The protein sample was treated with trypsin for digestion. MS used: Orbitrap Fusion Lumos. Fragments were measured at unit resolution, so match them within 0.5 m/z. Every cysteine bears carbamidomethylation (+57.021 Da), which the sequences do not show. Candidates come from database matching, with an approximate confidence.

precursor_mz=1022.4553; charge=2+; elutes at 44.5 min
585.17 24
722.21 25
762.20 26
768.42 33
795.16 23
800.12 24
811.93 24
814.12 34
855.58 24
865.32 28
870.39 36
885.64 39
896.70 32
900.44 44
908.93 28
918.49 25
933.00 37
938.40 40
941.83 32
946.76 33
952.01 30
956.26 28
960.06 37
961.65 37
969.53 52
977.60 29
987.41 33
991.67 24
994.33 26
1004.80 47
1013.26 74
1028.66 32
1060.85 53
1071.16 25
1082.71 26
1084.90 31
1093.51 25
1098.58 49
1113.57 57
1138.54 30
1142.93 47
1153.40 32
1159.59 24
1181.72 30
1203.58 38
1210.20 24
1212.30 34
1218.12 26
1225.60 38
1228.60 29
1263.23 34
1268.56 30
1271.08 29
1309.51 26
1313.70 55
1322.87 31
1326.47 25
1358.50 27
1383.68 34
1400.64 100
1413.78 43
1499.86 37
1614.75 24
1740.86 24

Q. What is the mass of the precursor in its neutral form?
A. By the relation M = (m/z − 1.00728) × 2, M is 2042.896 Da.

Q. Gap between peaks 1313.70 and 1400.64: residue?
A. Taking the difference yields 86.94, in agreement with serine (S), residue mass 87.03.

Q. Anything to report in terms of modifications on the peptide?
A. No, there is none to report.

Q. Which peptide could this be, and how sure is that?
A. AATGEDVSAEDLGGADLHCR, probability 99%

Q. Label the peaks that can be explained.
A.
m/z 585.17: y4
m/z 855.58: b18^2
m/z 885.64: y8
m/z 987.41: y19^2
m/z 1013.26: precursor-H2O^2
m/z 1113.57: y10
m/z 1159.59: b12
m/z 1313.70: y12
m/z 1400.64: y13
m/z 1499.86: y14
m/z 1614.75: y15